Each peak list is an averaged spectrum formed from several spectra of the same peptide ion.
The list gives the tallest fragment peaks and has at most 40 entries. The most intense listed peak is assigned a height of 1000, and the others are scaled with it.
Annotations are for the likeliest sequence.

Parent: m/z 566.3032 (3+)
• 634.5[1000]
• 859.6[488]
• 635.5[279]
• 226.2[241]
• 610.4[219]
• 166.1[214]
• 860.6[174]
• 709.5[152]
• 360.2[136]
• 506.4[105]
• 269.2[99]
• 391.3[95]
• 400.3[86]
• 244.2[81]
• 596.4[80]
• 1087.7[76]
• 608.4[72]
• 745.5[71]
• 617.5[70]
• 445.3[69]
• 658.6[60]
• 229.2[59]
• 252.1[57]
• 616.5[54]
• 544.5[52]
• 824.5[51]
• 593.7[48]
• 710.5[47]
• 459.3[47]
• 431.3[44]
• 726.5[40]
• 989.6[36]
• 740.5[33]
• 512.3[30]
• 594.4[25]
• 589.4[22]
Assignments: y2 +PK 244.2; y3 +R 400.3; y4^2 +H 269.2; y5 +P 634.5; y7 +PQ 859.6; y9 +VE 1087.7; y9^2 544.5; y11^2 +EV 658.6; b5 610.4; b6 +V 709.5; y2-H2O 226.2; y5-H2O 616.5; y5-NH3 617.5; y6-NH3 745.5; b8-H2O^2 459.3; y5 iso1 635.5; b6 iso1 710.5; y7 iso1 860.6
Proposed peptide: IHMEVVEPQPHRPK
Match confidence: almost certain
Theoretical neutral mass: 1695.8879 Da
Bonds covered: 8 of 13

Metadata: The sample derives from Zea mays. Fragmentation type: HCD. The fragment scans are low resolution (about ±0.5 m/z).